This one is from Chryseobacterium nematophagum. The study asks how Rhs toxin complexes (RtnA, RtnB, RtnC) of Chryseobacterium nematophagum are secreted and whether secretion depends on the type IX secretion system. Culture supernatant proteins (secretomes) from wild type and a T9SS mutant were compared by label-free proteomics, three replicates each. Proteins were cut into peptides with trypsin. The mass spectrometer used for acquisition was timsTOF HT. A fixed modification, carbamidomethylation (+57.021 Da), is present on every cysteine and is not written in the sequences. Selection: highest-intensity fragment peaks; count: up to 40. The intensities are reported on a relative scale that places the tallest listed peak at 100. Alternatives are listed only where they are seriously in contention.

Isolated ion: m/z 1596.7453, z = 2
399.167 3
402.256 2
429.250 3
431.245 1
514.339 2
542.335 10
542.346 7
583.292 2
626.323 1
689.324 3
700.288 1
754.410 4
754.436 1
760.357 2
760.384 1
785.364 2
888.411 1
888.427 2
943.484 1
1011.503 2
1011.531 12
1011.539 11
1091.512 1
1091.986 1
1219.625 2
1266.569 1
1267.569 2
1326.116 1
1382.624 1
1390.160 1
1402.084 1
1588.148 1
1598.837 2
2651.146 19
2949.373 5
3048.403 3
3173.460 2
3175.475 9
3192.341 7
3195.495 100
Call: MIALLPDWAPGYYSQGYSYQQAGNNDAAK, fairly confident, 90%
PTMs: none | Formula: C144H206N36O45S | Calculated mass: 3191.4658 Da | Precursor mass error: +3.2 ppm | Observed mass: 3191.476 Da
Peaks accounted for:
y(24): 2651.146
b(9): 1011.531
b(5): 542.335
b(7): 754.410
b(4): 429.250
internal PDW: 399.167
y(7): 689.324
y(8): 760.357
a(5): 514.339
y(25)²⁺: 1382.624
y(9): 888.411
y(12): 1266.569